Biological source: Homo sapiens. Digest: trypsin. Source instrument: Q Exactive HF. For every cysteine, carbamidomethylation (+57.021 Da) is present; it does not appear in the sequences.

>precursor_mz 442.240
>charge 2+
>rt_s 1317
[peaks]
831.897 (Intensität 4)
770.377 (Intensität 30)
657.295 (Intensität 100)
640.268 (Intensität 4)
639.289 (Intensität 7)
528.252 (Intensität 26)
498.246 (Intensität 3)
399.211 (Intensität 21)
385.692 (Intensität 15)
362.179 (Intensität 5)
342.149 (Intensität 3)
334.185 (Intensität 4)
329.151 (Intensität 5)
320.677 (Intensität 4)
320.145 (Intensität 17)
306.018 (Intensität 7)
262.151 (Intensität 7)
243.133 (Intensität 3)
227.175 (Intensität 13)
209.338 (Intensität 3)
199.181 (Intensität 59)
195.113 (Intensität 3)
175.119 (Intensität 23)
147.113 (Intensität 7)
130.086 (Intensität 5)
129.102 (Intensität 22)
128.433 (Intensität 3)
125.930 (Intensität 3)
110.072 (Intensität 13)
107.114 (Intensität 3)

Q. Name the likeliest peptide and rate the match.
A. LLFM[Oxidation]TSR
Confidence: 90%

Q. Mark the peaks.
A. y5 = 657.30, a2 = 199.18, y6 = 770.38, y1 = 175.12, y5-H2O 2+ = 320.15, y6 2+ = 385.69, b2 = 227.18, y2 = 262.15, y5-H2O = 639.29, y5 2+ = 329.15, y5-NH3 = 640.27

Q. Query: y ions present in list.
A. y1, y2, y5 and y6.